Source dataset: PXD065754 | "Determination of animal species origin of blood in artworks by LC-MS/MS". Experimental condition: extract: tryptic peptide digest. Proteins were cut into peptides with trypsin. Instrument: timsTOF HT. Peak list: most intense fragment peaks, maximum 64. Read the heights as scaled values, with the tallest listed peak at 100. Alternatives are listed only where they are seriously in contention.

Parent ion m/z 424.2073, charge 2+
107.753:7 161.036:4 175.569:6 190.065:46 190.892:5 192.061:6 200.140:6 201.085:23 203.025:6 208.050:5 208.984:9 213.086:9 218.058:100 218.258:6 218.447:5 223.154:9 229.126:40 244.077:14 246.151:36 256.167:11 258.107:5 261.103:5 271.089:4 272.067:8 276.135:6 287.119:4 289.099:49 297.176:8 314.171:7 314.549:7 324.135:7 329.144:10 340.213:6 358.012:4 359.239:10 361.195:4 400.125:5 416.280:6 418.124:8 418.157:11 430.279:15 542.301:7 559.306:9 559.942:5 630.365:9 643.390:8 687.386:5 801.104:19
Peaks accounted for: y3 (359.239), y4 (430.279), y6 (630.365), y7 (687.386), b2 (218.058), b3 (289.099), y5-NH3 (542.301), b3-H2O (271.089), b4-H2O (400.125), a2 (190.065), a3 (261.103), AAL internal (256.167)
Proposed sequence: C[Carbamidomethyl]GAEAALR (98%)
PTMs: carbamidomethylation on C1; Chemical formula: C33H58N12O12S; Precursor mass error: -2.1 ppm; Intensity explained: 44%; Bond coverage: 5 of 7; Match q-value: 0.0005; Observed mass: 846.400 Da; Order taken from the database: A6-R8